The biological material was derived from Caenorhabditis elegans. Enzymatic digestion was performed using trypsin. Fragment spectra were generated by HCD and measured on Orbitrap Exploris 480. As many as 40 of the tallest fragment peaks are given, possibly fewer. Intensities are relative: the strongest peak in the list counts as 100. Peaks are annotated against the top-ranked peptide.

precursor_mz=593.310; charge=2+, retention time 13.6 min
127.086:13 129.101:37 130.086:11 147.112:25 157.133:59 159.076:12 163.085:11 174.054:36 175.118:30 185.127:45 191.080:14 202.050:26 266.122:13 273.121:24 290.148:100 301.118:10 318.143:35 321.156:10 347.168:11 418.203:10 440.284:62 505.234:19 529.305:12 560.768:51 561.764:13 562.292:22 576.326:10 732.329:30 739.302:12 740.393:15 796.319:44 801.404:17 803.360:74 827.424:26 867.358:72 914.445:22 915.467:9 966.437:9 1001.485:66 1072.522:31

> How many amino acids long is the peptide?
12 amino acid residues.

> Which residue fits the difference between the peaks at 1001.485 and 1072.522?
The gap comes to 71.037. The residue that fits is alanine (A), residue mass 71.037.

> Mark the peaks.
mz,ion
1001.485,y10
440.284,y4
157.133,a2
185.127,b2
129.101,y1-H2O
1072.522,y11
827.424,y8
147.112,y1
914.445,y9
740.393,y7
130.086,y1-NH3

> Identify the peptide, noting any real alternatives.
IASSSGNEPPVK
P(correct): 0.99
Could also be: nothing close

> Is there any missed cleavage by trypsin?
No missed sites.

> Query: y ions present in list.
y1, y4, y7, y8, y9, y10 and y11.

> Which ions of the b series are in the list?
b2.